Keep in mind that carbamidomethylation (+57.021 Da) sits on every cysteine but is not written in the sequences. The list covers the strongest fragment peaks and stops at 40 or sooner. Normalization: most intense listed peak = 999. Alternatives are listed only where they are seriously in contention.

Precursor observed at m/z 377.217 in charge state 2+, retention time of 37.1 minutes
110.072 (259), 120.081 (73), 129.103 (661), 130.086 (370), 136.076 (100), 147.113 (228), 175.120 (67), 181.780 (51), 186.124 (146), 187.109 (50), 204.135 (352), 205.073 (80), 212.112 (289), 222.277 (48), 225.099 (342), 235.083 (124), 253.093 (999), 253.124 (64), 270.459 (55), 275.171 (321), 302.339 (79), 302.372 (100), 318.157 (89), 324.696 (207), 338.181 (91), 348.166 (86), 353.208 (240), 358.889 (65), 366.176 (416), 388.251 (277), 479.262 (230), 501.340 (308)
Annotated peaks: {"imm H": 110.07, "y1-H2O": 129.10, "y1-NH3": 130.09, "y1": 147.11, "y2-H2O": 186.12, "y2-NH3": 187.11, "y2": 204.14, "a2": 225.10, "b2-H2O": 235.08, "b2": 253.09, "y3": 275.17, "a3": 338.18, "b3-H2O": 348.17, "b3": 366.18, "y4": 388.25, "b4": 479.26, "y5": 501.34}
Top hit: (fo)-SHILAGK (high)
PTMs: formylation on the N-terminus | Formula: C33H56N10O10 | Theoretical neutral mass: 752.4181 Da | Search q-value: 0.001 | Protein: Large ribosomal subunit protein mL46 (MRPL17, P36528) | Location: 234-240 | Protein's organism: Saccharomyces cerevisiae | Order not shown by the fragments: S1-H2

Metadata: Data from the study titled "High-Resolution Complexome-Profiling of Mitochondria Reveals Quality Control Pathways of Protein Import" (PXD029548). Sample organism: Saccharomyces cerevisiae. Conditions of this sample: material: isolated mitochondria; extract: digitonin-solubilised protein complexes, blue native gel slice; fraction: gel slice 113. Digestion was done with trypsin. The mass spectrometer used for acquisition was Orbitrap Exploris 480.